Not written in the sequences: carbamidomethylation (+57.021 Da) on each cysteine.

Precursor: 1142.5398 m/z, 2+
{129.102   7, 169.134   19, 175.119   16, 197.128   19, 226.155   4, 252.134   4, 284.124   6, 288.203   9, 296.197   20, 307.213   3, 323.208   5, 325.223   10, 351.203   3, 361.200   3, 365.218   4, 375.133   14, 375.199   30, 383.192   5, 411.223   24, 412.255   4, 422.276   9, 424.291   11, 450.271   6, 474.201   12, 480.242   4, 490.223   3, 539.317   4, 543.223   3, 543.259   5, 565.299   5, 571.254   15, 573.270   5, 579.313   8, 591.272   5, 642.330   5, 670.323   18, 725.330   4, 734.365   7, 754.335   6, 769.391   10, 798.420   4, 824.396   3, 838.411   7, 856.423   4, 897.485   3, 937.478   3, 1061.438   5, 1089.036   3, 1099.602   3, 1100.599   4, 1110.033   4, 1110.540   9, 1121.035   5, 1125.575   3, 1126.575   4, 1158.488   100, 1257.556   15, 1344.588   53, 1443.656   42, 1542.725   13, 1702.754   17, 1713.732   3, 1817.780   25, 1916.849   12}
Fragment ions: {"175.12": "y1", "375.20": "y3", "490.22": "y4", "591.27": "y5", "754.34": "y6", "1061.44": "y8", "1158.49": "y9", "1257.56": "y10", "1344.59": "y11", "1443.66": "y12", "1542.73": "y13", "1702.75": "y14", "1817.78": "y15", "1916.85": "y16", "252.13": "b2-NH3", "351.20": "b3-NH3", "450.27": "b4-NH3", "565.30": "b5-NH3", "725.33": "b6-NH3", "824.40": "b7-NH3", "169.13": "int(PV-CO)", "197.13": "int(PV)", "296.20": "int(PVV)", "375.13": "int(VDC)", "411.22": "int(PVVD)", "474.20": "int(VVDC)", "571.25": "int(PVVDC)", "670.32": "int(PVVDCV)"}
Rank 1: [+43.0058]-KPVVDCVVSVPCFYTDAER (99%)
Intensity explained: 73%; Bonds covered: 14 of 18; Source protein: Heat shock 70 kDa protein 4 (HSPA4, P34932); Residues: 135-153; Organism: Homo sapiens

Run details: Organism: Homo sapiens. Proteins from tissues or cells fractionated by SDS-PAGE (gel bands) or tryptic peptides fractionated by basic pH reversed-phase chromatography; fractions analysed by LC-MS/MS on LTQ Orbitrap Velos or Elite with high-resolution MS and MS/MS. Conditions of this sample: clinical group: histologically normal; time: adult; material: CD4+ T cells; extract: basic reversed-phase peptide fractionation; method: basic reversed-phase fractionation, LTQ Orbitrap Elite; fraction: 22. Protein digestion was performed with trypsin. The technique used to fragment the peptides was HCD.